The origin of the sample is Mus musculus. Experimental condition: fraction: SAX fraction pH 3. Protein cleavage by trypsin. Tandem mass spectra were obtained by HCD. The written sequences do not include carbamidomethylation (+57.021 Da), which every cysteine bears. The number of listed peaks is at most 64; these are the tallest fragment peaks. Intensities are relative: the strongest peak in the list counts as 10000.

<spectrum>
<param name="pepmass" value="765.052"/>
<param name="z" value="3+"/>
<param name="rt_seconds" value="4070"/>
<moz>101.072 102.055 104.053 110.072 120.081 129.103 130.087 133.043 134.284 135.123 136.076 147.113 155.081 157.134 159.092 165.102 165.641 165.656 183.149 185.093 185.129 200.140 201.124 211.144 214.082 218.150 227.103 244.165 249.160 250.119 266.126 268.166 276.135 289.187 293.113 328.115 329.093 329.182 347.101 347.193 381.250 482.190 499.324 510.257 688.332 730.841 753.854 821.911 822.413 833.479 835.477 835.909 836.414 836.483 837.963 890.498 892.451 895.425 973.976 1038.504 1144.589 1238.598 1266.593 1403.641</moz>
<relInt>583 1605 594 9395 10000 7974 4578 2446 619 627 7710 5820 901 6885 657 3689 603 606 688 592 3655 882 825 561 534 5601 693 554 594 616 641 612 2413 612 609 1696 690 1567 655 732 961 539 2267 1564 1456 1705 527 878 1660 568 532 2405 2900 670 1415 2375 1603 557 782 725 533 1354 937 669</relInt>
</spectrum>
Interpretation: FQEGERVLCFHGPLLYEAK
Estimated confidence: near certain
Molecular formula: C105H157N27O29S
Matched intensity: 70%
Cleavages seen: 9 of 18
Species: Mus musculus
Peak assignments: 101.072: Imm-Q | 102.055: Imm-E | 110.072: Imm-H | 120.081: Imm-F | 129.103: y1-H2O | 130.087: y1-NH3 | 133.043: Imm-C(cam) | 136.076: Imm-Y | 147.113: y1 | 155.081: internal GP | 183.149: internal PL-CO | 200.140: y2-H2O | 201.124: y2-NH3 | 211.144: internal PL | 218.150: y2 | 268.166: internal GPL | 276.135: b2 | 293.113: internal YE | 329.182: y3-H2O | 347.193: y3 | 381.250: internal GPLL | 510.257: y4 | 730.841: b12++ | 833.479: y7 | 835.909: b14++ | 836.414: b14++ 13C | 890.498: y8 | 892.451: b15++ | 973.976: b16++ | 1038.504: b17++ | 1238.598: a10 | 1266.593: b10 | 1403.641: b11